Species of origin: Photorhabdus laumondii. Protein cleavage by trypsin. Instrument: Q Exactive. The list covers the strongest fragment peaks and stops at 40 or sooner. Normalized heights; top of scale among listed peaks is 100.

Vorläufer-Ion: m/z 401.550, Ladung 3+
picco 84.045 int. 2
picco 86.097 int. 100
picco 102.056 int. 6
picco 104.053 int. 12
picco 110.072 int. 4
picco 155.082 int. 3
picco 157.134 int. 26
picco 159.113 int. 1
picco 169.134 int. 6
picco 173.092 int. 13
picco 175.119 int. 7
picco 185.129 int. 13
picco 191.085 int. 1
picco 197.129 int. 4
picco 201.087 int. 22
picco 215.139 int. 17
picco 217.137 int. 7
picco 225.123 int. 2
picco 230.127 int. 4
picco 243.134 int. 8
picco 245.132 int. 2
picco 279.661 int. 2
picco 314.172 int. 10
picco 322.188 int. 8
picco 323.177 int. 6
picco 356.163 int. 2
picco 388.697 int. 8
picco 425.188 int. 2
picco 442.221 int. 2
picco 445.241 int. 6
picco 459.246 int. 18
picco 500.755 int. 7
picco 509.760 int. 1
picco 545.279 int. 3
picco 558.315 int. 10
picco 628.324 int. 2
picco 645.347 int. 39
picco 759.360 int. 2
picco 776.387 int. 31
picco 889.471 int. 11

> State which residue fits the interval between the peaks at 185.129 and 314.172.
Observed 129.043, residue mass 129.043, matched to glutamate (E).

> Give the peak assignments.
175.119 y1 +R; 322.188 y2 +F; 459.246 y3 +H; 230.127 y3++; 279.661 y4++ +V; 323.177 y5++ +S; 776.387 y6 +M; 388.697 y6++; 889.471 y7 +L; 445.241 y7++; 509.760 y8++ +E; 545.279 y9++ +A; 185.129 b2 +LA; 314.172 b3 +E; 442.221 y3-NH3; 628.324 y5-NH3; 759.360 y6-NH3; 500.755 y8-H2O++; 157.134 a2; 173.092 int AE-CO; 201.087 int AE; 215.139 int EL-CO; 217.137 int LM-CO; 225.123 int EL-H2O; 243.134 int EL; 245.132 int LM; 84.045 imm(E-H2O); 86.097 imm(L/I); 102.056 imm(E); 104.053 imm(M); 110.072 imm(H)

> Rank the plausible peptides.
{"LAELMSVHFR": "99%"}

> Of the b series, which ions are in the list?
b2 and b3.

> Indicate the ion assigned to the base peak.
m/z 86.097 corresponds to imm(L/I), i.e. the immonium ion of leucine or isoleucine.

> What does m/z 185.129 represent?
You are looking at b2 at m/z 185.129, which corresponds to the first 2 residues (LA), charge 1+.